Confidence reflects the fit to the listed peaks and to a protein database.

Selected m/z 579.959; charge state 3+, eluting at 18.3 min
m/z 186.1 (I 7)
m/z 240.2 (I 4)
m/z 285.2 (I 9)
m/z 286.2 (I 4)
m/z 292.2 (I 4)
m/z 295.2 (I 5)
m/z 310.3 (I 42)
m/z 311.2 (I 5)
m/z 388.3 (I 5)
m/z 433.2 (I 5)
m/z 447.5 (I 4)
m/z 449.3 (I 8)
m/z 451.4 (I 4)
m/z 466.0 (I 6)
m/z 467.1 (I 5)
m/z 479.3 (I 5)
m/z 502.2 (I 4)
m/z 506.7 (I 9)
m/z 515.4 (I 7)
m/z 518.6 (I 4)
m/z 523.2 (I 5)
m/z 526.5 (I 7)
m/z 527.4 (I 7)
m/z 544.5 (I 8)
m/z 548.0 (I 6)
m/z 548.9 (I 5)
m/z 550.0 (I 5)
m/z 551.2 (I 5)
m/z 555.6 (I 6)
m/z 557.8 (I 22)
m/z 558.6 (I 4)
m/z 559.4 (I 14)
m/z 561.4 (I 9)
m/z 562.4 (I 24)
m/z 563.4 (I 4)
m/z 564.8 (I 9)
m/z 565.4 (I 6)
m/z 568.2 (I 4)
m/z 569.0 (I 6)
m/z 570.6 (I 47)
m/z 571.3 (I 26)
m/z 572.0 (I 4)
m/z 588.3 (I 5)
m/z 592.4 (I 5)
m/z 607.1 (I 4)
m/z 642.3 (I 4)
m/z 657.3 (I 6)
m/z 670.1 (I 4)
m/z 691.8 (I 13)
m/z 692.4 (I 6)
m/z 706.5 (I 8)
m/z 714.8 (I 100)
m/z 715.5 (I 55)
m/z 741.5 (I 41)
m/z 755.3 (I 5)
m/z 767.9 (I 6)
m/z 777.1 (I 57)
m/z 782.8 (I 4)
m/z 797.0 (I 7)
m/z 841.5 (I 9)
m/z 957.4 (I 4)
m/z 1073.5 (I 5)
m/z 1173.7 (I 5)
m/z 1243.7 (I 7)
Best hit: K[+57.0215]AVVAAEDSGKAEDYK [fair]; or [+57.0215]-KAVVAAEDSGKAEDYK [speculative]
The site of the modification is ambiguous.
Protein match: Uncharacterized protein SAV0968 (SAV0968, Q99VC2)
Protein's organism: Staphylococcus aureus
Precursor neutral mass: 1736.855 Da
Ions assigned for the first candidate: y2+ 310.3, y8++ 449.3, y9++ 506.7, y10++ 571.3, y12++ 642.3, y13++ 691.8, y14++ 741.5, y15++ 777.1, b5+ 526.5, b8+ 841.5, b11++ 557.8, b14++ 714.8, y2-H2O+ 292.2, y10-H2O++ 562.4, b2-NH3+ 240.2

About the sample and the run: Sampled organism(s): Staphylococcus aureus subsp. aureus str. Newman. Recorded for this sample: strain: Newman; material: cells; medium: chemically defined medium without methionine; treatment: methionine addition after methionine deprivation; dose: 10 mM methionine; time: 60 min after methionine addition; method: Orbitrap Elite, label-free. Enzymatic digestion was performed using trypsin. Dissociation method: CID. Low-resolution MS/MS; allow 0.5 m/z on fragment masses.